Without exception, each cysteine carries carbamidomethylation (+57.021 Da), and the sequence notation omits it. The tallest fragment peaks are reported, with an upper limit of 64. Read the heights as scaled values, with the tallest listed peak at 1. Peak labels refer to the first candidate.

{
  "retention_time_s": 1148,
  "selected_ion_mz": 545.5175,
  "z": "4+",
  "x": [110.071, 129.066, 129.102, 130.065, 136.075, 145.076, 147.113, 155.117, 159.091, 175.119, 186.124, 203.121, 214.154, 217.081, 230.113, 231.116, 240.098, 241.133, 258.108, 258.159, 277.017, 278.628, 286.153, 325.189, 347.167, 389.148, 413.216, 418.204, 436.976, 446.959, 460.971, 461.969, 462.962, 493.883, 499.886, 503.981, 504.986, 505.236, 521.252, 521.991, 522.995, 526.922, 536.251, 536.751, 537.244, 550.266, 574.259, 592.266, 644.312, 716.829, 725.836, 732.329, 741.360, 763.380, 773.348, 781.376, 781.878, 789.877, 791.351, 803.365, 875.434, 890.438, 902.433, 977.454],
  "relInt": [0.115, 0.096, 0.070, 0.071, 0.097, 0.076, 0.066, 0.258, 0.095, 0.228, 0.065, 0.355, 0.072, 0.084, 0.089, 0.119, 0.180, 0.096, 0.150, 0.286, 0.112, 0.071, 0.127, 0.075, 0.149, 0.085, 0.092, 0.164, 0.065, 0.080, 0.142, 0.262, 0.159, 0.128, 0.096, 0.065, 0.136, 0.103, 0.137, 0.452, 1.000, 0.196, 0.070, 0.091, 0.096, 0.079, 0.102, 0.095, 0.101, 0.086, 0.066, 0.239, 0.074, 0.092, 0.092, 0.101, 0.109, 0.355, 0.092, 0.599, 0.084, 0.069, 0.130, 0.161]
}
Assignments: 147.113 is y1, 413.216 is y3, 550.266 is y4, 763.380 is y7, 644.312 is y13²⁺, 741.360 is y15²⁺, 789.877 is y16²⁺, 526.922 is y16³⁺, 231.116 is b2, 129.102 is y1-H2O, 781.376 is y16-NH3²⁺, 203.121 is a2, 110.071 is immonium H, 781.878 is y16-NH3²⁺ 13C
Match: VMEQLPGHHGATGTGGVHHEK
Estimated probability: 90%
Also possible: none found
Chemical formula: C92H143N31O29S
Theoretical neutral mass: 2178.0389 Da
Matched intensity: 20%
Bonds covered: 8 of 20
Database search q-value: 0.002

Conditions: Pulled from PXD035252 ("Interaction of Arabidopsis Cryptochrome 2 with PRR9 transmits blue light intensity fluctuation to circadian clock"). The sample material stems from Arabidopsis thaliana. Recorded for this sample: genotype: PRR9:PRR9-GFP transgenic; material: seedlings; treatment: blue light 40 µmol m-2 s-1; time: 5 h blue light from ZT0 (ZT5); medium: MS medium with 3% sucrose; extract: GFP-Trap immunoprecipitation of PRR9-GFP, on-bead trypsin digest. Proteins were digested with trypsin. Fragment spectra were generated by HCD and measured on Orbitrap Fusion Lumos.